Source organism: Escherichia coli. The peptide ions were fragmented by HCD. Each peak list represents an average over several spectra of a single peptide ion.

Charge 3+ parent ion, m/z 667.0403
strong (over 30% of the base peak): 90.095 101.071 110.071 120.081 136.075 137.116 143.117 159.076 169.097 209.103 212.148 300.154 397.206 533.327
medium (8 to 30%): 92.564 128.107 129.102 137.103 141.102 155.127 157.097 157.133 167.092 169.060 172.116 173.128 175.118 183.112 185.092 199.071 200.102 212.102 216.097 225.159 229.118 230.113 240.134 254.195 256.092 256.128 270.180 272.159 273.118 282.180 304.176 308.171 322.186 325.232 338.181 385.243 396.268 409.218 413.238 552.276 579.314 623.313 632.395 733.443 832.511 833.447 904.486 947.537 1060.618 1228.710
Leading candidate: VAVTGAGQSPALDVTVHAIGK(+8.01) (confident, 99%)
PTMs: a heavy SILAC label on K21 | Formula: C81[13C]6H147N23[15N]2O28 | Calculated monoisotopic mass: 1998.0989 Da | Share of listed intensity explained: 55% | Protein match: Glutamate--tRNA ligase (gltX, P04805) | Position in protein: 430-450 | Protein's organism: Escherichia coli
Interpreted peaks:
155.127 y1
212.148 y2
325.232 y3
396.268 y4
533.327 y5
632.395 y6
733.443 y7
832.511 y8
947.537 y9
1060.618 y10
1228.710 y12
270.180 b3
137.116 y1-H2O
143.117 a2
212.102 int. TGA-H2O
230.113 int. TGA
256.128 int. SPA
272.159 int. AVT
273.118 int. GQS
282.180 int. PAL
300.154 int. ALD
308.171 int. VHA
322.186 int. HAI
338.181 int. TVH
397.206 int. PALD
409.218 int. TVHA
101.071 Imm-Q
110.071 Imm-H